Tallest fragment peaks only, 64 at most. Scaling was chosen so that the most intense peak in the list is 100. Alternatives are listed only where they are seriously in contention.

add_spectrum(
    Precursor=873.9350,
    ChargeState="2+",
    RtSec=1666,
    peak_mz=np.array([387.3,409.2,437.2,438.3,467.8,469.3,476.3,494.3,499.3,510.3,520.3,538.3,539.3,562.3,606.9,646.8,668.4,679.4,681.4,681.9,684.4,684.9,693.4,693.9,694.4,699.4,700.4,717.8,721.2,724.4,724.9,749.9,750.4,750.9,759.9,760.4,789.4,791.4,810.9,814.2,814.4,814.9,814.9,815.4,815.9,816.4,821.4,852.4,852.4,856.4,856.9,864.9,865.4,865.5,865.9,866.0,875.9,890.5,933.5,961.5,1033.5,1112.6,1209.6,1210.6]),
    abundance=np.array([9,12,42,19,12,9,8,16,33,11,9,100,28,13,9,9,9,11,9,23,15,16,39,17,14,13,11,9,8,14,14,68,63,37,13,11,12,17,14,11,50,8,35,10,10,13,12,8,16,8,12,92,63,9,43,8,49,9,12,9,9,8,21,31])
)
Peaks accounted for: 538.3 (b5), 864.9 (parent-H2O(2+)), 749.9 (b15(2+)), 814.4 (y7), 437.2 (b4), 693.4 (b14(2+)), 499.3 (y4), 539.3 (b5 M+1), 1209.6 (y12), 791.4 (b8), 724.4 (y14(2+)), 759.9 (y15(2+)), 699.4 (y6), 816.4 (y16(2+)), 409.2 (a4), 933.5 (b10), 510.3 (a5), 520.3 (b5-H2O), 681.4 (y6-H2O), 814.9 (b16(2+)), 1112.6 (y11)
Potential peptides:
1. DIAHTPGVAADLSHIET (confident, 99%)
Modified residues: none
Formula: C75H119N21O27
Matched intensity: 45%
Protein: Malate dehydrogenase, mitochondrial (MDH2, P40926)
Residues: 57-73
Taxon: Homo sapiens
Specificity: one end was not made by the enzyme

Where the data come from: Source organism: Homo sapiens. Recorded for this sample: material: neural retina; clinical group: healthy (no visual impairment). The peptides come from proteins digested with chymotrypsin. Acquired on timsTOF Pro 2. Fragment masses are of low resolution, good to about 0.5 m/z.